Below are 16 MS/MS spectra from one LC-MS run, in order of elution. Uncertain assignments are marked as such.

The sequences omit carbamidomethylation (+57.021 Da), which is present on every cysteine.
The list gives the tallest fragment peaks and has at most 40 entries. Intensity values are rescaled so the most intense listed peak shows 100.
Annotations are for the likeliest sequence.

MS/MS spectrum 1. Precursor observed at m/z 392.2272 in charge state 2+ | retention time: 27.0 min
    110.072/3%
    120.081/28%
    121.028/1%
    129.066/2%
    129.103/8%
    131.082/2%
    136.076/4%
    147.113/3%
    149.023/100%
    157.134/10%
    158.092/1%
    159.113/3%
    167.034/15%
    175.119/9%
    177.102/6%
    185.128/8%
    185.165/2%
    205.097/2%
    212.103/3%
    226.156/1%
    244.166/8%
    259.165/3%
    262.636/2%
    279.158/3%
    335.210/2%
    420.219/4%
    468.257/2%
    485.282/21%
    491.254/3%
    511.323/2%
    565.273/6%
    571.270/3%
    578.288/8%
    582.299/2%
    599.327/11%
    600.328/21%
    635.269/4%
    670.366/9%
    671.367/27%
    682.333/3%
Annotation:
y4: 485.282
y5: 599.327
a2: 157.134
y6: 670.366
y1: 175.119
b2: 185.128
y5-NH3: 582.299
y4-NH3: 468.257
y1-NH3: 158.092
Suggested sequence: IANPNVR (near certain, 98%)
Bonds covered: 4 of 6

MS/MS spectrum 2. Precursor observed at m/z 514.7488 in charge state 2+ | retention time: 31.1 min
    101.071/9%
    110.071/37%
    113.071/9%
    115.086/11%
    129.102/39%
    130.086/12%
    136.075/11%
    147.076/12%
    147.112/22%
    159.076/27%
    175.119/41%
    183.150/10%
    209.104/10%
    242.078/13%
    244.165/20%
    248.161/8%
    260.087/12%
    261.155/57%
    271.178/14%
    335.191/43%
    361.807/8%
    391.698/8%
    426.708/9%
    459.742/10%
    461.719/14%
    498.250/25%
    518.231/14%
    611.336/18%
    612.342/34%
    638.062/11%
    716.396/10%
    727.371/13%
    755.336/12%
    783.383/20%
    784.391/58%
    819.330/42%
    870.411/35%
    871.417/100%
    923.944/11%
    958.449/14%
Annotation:
y3: 335.191
y1-H2O: 129.102
y8: 870.411
b2: 159.076
y4: 498.250
y1: 147.112
y7: 783.383
y5: 611.336
internal SGD-H2O: 242.078
internal SGD: 260.087
y1-NH3: 130.086
immonium Y: 136.075
y8-H2O++: 426.708
y2: 248.161
Suggested sequence: ASSGDLYSTK (near certain, 99%)
Bonds covered: 7 of 9

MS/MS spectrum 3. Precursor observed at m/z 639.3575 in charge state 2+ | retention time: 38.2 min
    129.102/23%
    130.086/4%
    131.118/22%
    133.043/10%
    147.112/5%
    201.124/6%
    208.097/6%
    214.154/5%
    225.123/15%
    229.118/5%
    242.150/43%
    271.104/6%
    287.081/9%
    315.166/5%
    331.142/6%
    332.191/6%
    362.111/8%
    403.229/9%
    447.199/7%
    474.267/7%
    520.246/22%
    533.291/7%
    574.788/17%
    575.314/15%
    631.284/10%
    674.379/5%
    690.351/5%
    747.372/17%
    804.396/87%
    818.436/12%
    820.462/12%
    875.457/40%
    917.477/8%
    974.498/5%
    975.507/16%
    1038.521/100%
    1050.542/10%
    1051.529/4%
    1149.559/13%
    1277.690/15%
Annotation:
y1-H2O: 129.102
y10++: 575.314
y7: 820.462
y9: 1050.542
y1: 147.112
y1-NH3: 130.086
Suggested sequence: KVTEPLYTAQK (very likely, 90%)
Bonds covered: 4 of 10
Likely also present: IQYGGSVTAANAK, charge 2, m/z 640.34; its peaks: b2 242.150, y3 332.191, y4 403.229, y5 474.267, y7 674.379, y9 818.436, y10 875.457, y11 1038.521

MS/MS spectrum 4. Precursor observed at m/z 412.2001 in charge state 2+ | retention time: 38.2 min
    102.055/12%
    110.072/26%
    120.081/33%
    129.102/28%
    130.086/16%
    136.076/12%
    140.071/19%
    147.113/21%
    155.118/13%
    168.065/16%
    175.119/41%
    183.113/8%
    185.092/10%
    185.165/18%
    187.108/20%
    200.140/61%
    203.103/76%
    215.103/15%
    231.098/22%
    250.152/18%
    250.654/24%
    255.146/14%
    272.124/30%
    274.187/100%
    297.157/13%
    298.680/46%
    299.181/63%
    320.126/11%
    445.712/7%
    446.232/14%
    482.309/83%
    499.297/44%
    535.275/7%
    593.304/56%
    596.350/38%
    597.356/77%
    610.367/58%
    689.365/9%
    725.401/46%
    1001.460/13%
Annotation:
y2: 274.187
a2: 203.103
y5: 593.304
y1: 175.119
immonium F: 120.081
internal GDV: 272.124
b2: 231.098
y4: 446.232
y5++: 297.157
immonium E: 102.055
internal FGD: 320.126
Suggested sequence: TEFGDVR (very likely, 95%)
Bonds covered: 4 of 6

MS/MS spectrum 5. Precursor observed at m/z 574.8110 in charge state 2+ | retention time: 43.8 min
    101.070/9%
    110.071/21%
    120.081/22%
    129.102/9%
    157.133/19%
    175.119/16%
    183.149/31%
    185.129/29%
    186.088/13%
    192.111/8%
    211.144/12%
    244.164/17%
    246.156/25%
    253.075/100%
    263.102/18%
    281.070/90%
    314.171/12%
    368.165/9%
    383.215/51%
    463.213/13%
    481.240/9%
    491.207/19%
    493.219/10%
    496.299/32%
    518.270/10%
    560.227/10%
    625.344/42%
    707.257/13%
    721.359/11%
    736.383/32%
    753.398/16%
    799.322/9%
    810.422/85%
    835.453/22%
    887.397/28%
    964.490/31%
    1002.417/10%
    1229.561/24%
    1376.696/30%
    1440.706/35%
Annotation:
y6: 736.383
y8: 964.490
b2: 185.129
y7: 835.453
immonium F: 120.081
a2: 157.133
y2: 244.164
b3: 314.171
y9++: 518.270
y1-H2O: 129.102
Suggested sequence: LAEVCFGKPK (near certain, 99%)
Bonds covered: 5 of 9

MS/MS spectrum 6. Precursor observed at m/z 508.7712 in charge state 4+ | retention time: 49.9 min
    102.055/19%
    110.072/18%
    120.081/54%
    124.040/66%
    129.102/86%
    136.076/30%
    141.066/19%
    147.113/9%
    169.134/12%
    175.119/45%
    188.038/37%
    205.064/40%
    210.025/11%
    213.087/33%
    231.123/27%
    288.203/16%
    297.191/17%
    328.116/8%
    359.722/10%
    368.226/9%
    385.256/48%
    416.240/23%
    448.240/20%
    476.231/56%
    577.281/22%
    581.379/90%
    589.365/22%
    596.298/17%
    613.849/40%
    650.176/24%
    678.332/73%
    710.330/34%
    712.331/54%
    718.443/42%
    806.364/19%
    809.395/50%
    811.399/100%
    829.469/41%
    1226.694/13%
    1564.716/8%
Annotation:
y5: 581.379
immonium F: 120.081
y3: 385.256
y1: 175.119
y6: 718.443
y11++: 613.849
b7: 806.364
immonium E: 102.055
immonium H: 110.072
internal PAK: 297.191
y2: 288.203
y11: 1226.694
y6++: 359.722
y3-NH3: 368.226
internal DPD: 328.116
Suggested sequence: FKGQTEDPDPAKHPVPLR (very likely, 90%)
Bonds covered: 6 of 17

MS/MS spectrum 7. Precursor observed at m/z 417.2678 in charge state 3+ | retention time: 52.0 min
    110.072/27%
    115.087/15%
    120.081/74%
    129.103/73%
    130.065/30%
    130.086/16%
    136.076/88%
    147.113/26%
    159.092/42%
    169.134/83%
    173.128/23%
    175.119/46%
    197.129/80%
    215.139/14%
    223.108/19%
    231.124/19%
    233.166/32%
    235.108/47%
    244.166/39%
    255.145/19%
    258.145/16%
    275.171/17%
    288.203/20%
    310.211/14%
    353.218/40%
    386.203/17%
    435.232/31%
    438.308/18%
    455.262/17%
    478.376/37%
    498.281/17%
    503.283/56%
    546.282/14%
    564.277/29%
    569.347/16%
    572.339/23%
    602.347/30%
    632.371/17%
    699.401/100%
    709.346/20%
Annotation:
y6: 699.401
y1-H2O: 129.103
y4: 503.283
y5: 602.347
y1: 147.113
b4: 438.308
y3-H2O: 386.203
y2: 275.171
y2-NH3: 258.145
y1-NH3: 130.086
internal PVI: 310.211
Suggested sequence: LKPVIPVVEQK (near certain, 99%)
Bonds covered: 6 of 10

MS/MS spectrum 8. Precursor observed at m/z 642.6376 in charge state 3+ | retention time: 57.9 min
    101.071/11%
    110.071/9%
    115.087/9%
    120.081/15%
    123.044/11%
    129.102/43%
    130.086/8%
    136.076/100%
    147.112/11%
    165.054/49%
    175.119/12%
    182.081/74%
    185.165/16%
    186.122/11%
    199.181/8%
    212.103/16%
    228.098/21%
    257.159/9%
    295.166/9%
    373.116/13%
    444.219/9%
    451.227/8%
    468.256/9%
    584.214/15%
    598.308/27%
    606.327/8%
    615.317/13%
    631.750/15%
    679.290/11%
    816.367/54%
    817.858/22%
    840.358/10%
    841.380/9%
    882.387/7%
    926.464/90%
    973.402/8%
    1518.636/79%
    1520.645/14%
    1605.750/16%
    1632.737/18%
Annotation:
immonium Y: 136.076
b13: 1518.636
y1: 182.081
b14++: 816.367
internal PN: 212.103
b3-H2O++: 120.081
internal PNPCD: 584.214
internal PCD: 373.116
b2: 186.122
b8: 840.358
b5: 468.256
b3: 257.159
y2: 295.166
b5-NH3: 451.227
Suggested sequence: GKAPNPCDPYRM(+15.99)DIIY (very likely, 90%)
Bonds covered: 7 of 15

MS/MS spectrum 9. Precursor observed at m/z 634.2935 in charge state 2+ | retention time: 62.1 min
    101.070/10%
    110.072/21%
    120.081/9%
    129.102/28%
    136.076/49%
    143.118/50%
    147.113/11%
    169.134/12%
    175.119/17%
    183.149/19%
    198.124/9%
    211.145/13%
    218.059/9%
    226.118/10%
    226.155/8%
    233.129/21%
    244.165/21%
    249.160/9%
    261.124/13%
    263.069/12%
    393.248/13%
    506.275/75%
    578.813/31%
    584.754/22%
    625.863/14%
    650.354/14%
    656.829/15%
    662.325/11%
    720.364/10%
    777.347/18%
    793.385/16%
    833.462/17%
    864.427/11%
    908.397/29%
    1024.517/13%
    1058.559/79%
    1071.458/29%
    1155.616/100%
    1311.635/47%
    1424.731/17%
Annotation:
immonium Y: 136.076
y7: 908.397
y8: 1071.458
y9++: 584.754
y6: 777.347
y1: 175.119
a2: 169.134
y5: 662.325
immonium Q: 101.070
Suggested sequence: VPYMDQDLMR (near certain, 99%)
Bonds covered: 6 of 9

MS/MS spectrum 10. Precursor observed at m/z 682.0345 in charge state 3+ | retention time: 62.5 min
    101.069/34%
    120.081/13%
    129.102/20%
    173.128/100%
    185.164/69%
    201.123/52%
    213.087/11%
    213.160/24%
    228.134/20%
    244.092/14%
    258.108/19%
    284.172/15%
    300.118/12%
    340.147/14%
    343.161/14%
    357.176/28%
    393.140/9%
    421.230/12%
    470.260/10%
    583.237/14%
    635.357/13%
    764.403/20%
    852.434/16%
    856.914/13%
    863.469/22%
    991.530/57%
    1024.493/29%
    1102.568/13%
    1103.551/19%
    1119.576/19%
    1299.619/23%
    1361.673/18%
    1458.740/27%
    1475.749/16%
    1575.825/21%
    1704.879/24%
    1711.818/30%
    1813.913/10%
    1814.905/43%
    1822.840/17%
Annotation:
a2: 185.164
y9: 991.530
y16-NH3: 1814.905
internal VQE: 357.176
y13-NH3: 1458.740
b2: 213.160
y7: 863.469
internal VQ: 228.134
y1-H2O: 129.102
y6: 764.403
y10: 1119.576
internal QE: 258.108
y15++: 852.434
y13: 1475.749
y2: 284.172
internal QD: 244.092
internal VQD: 343.161
y5: 635.357
y10-NH3: 1102.568
y3: 421.230
y16-H2O: 1813.913
b4: 470.260
Suggested sequence: LVQEVQDIQGAVETLHHK (near certain, 99%)
Bonds covered: 11 of 17

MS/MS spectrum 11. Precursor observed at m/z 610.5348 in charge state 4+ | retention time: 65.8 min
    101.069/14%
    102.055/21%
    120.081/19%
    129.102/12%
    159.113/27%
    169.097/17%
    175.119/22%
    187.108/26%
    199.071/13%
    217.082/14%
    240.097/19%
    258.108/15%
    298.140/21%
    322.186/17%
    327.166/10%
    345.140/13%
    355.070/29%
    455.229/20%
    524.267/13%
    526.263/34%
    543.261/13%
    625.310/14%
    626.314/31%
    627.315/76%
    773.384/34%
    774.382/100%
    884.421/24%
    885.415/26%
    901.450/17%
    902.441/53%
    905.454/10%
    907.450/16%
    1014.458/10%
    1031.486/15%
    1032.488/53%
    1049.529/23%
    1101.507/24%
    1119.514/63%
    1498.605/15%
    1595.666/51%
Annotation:
y15: 1595.666
b17++: 884.421
y1: 175.119
immonium E: 102.055
y14: 1498.605
a1: 101.069
b2-NH3: 199.071
y5: 543.261
y10: 1014.458
Suggested sequence: QSGVVM(+15.99)LLPHSMEGMGPEHSSGR (likely, 75%) / QSGVVMLLPHSM(+15.99)EGMGPEHSSGR (long shot, 10%) / none of these (long shot, 15%)
The fragments leave the site open.

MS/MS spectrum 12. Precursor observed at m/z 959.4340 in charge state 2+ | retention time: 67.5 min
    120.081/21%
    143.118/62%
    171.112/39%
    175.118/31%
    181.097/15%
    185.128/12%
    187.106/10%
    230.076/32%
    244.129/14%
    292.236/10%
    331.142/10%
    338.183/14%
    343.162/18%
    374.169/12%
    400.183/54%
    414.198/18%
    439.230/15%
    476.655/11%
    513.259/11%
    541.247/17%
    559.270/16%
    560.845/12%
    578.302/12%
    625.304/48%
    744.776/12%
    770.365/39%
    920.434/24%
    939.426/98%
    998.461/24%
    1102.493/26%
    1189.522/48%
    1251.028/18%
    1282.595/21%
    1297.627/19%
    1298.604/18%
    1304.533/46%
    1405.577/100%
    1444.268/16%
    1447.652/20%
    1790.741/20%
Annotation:
y11: 1405.577
y7: 939.426
a2: 143.118
b4: 400.183
y4: 625.304
y9: 1189.522
y10: 1304.533
b2: 171.112
internal ND: 230.076
y1: 175.118
y8: 1102.493
internal NDL: 343.162
y3: 439.230
y2: 338.183
b5: 513.259
Suggested sequence: AVNDLTDSYGQEWTYR (near certain, 99%)
Bonds covered: 11 of 15

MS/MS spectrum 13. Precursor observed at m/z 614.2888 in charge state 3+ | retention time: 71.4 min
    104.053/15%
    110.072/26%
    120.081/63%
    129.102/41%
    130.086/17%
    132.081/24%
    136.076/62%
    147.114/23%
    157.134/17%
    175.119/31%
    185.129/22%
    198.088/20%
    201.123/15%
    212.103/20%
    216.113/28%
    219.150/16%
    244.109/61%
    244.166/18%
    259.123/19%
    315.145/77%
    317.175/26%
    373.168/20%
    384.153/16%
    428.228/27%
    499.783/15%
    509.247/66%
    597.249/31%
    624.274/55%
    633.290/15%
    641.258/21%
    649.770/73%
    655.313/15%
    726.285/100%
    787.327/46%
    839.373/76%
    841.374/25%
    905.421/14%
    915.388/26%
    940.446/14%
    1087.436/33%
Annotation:
y5: 726.285
y6: 839.373
immonium F: 120.081
y4: 597.249
y1: 175.119
immonium M: 104.053
Suggested sequence: EKSELMGQVLEDCFR (very likely, 90%)
Bonds covered: 4 of 14

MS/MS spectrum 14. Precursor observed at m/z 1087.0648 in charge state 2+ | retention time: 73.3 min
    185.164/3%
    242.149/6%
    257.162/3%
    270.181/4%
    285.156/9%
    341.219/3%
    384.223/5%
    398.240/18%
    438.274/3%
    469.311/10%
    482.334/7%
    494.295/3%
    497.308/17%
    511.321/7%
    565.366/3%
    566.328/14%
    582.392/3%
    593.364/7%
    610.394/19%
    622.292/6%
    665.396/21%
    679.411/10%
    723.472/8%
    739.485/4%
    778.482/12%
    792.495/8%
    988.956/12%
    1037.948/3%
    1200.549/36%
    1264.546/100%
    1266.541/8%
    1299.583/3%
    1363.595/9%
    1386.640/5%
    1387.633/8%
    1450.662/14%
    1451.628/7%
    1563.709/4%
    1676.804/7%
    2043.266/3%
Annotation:
y11: 1264.546
y11-CH4SO: 1200.549
b6: 610.394
b4: 398.240
b5: 497.308
y13: 1450.662
a5: 469.311
y12: 1363.595
internal QGV: 285.156
b7: 723.472
b8-H2O: 792.495
b6-NH3: 593.364
y15: 1676.804
internal IQ: 242.149
y5: 622.292
y13-CH4SO: 1386.640
internal GVL: 270.181
y14: 1563.709
a2: 185.164
b3: 341.219
Suggested sequence: VIQGVLLSVPEATEDVNSM(+15.99)R (very likely, 90%)
Bonds covered: 8 of 19

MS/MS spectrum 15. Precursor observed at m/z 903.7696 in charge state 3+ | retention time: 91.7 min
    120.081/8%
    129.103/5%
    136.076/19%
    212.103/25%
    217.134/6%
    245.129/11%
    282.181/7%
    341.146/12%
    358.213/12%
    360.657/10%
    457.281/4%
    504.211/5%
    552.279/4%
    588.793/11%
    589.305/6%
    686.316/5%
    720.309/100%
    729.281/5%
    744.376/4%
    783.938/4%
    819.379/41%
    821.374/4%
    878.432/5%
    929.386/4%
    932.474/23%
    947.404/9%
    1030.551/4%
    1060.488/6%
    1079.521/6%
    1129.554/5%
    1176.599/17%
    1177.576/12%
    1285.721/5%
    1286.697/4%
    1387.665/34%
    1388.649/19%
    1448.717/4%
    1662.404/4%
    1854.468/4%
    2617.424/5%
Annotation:
y6: 720.309
y7: 819.379
y12: 1387.665
internal NP: 212.103
y8: 932.474
immonium Y: 136.076
y10: 1176.599
b3: 341.146
internal PFI: 358.213
y10++: 588.793
internal PF: 245.129
y6++: 360.657
b8: 947.404
immonium F: 120.081
y9: 1079.521
internal PF-CO: 217.134
b9: 1060.488
internal PDQY: 504.211
b6-H2O: 729.281
b8-H2O: 929.386
internal PFIV: 457.281
Suggested sequence: ENPDQYSIIYVPNPFIVPSSNCR (very likely, 90%)
Bonds covered: 9 of 22

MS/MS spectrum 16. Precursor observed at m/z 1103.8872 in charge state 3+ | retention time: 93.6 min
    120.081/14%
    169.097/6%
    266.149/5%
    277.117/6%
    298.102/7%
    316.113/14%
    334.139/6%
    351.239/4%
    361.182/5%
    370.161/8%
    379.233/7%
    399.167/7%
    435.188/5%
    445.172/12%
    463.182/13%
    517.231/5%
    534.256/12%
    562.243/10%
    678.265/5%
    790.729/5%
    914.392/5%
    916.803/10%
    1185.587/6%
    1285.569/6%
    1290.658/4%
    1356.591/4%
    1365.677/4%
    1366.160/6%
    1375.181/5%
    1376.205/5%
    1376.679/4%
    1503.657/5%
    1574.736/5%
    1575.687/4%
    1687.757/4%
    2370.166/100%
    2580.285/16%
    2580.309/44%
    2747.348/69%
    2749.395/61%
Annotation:
y23: 2370.166
y25: 2580.309
b3: 316.113
immonium F: 120.081
b4: 463.182
b4-H2O: 445.172
a5: 534.256
b5: 562.243
b3-H2O: 298.102
internal PAPL: 379.233
y23++: 1185.587
y12: 1285.569
internal GEF: 334.139
internal EF: 277.117
internal PA: 169.097
internal PAP: 266.149
y6: 678.265
y15: 1574.736
a4: 435.188
y14: 1503.657
y3: 361.182
y8: 914.392
y13: 1356.591
b27-NH3++: 1365.677
y25++: 1290.658
Suggested sequence: EGEFVPAPLPGNTVTLIAFAGNSLHVDSDEGR (very likely, 90%)
Bonds covered: 12 of 31

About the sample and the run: Species: Drosophila melanogaster. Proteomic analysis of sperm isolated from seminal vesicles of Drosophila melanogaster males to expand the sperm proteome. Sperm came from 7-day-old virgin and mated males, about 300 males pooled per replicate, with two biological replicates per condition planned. Recorded for this sample: strain: w1118; material: sperm from seminal vesicles; time: 7 days old; medium: cornmeal medium. Digest: trypsin. The experiment used Q Exactive as its mass spectrometer.